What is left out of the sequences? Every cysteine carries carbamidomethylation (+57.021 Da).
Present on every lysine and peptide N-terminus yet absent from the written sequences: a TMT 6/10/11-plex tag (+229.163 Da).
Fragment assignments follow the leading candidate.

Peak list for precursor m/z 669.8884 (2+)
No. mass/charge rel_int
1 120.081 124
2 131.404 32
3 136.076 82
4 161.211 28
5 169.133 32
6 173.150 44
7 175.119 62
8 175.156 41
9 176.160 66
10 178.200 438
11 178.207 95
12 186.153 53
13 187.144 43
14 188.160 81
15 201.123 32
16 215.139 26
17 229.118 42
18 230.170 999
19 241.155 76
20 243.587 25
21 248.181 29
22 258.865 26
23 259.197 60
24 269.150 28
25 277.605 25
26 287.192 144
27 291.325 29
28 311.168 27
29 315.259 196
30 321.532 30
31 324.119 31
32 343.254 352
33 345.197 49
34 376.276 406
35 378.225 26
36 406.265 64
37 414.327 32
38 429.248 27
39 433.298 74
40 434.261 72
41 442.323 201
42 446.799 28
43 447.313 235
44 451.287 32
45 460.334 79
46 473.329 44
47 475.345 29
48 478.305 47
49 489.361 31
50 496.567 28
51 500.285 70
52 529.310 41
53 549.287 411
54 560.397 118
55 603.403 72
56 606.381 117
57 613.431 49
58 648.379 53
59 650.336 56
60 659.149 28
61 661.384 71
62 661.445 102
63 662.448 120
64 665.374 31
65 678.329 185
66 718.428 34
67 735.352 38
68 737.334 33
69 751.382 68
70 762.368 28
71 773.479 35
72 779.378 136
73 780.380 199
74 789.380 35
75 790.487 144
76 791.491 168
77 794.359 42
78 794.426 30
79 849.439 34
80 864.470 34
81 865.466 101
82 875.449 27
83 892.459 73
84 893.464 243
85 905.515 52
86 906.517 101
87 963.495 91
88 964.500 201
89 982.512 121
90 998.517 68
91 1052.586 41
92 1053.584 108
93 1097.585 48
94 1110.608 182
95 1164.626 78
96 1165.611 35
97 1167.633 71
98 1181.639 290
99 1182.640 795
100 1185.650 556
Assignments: 230.170 whole tag; 549.287 b3; 376.276 y1; 447.313 y2; 678.329 b4; 287.192 b1; 790.487 y5; 779.378 b5; 120.081 imm(F); 560.397 y3; 661.445 y4; 963.495 b7; 892.459 b6; 434.261 b2; 751.382 a5; 406.265 a2; 259.197 a1; 650.336 a4; 905.515 y6; 1052.586 y7; 864.470 a6
Sequence: GFDETLAK
Probability correct: 99%
Could also be: none
Modifications: only the fixed ones
Monoisotopic mass: 1337.7597 Da
Mass error: +1.9 ppm
Organism: Mus musculus
Measured neutral mass: 1337.762 Da

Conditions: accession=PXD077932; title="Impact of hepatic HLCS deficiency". The biological material was derived from Mus musculus. The sample: run type: fraction series; material: liver; genotype: Hlcs floxed; time: 24 h fasted; tmt mix: eGFP-injected control and iCre-injected Hlcs liver knockout; fraction: 2. The sample was digested using trypsin. Fragmentation by HCD; spectra measured on Orbitrap Fusion Lumos.